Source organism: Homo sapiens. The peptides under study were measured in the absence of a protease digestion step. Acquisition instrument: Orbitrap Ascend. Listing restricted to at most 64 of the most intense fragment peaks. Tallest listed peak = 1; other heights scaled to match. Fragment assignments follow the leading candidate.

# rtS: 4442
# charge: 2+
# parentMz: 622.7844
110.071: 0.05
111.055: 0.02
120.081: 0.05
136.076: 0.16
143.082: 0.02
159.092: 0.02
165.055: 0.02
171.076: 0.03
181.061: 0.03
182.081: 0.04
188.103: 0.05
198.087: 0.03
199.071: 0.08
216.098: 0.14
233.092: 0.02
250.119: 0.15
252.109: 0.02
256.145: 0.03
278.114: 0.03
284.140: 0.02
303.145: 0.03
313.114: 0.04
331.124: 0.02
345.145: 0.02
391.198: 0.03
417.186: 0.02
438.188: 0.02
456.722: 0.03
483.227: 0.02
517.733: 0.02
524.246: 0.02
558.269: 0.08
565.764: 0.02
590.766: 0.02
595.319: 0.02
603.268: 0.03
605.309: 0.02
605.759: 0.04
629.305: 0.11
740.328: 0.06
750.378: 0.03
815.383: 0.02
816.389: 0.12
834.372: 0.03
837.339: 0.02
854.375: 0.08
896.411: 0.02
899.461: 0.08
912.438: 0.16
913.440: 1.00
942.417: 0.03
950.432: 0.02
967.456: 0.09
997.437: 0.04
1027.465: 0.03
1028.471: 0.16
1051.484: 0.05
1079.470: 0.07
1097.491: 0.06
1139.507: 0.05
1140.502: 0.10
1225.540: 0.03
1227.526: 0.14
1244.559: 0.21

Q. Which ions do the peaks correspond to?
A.
m/z 303.145: y2
m/z 417.186: y3
m/z 603.268: y4
m/z 740.328: y5
m/z 854.375: y6
m/z 967.456: y7
m/z 565.764: y8 2+
m/z 278.114: b2
m/z 391.198: b3
m/z 942.417: b7
m/z 1079.470: b8
m/z 837.339: y6-NH3
m/z 950.432: y7-NH3
m/z 250.119: a2
m/z 1051.484: a8
m/z 1244.559: prec
m/z 438.188: internal NHW
m/z 110.071: immonium H
m/z 120.081: immonium F
m/z 136.076: immonium Y
m/z 159.092: immonium W

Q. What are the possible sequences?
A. NYLNHWNHF
How sure: almost certain
Apparently also in the isolation window: NTDPWAGYRY, charge 2, m/z 621.78; its peaks: y1 182.081, b2 216.098, b3 331.124, y4 558.269, y5 629.305, y6 815.383, y7 912.438, y8 1027.465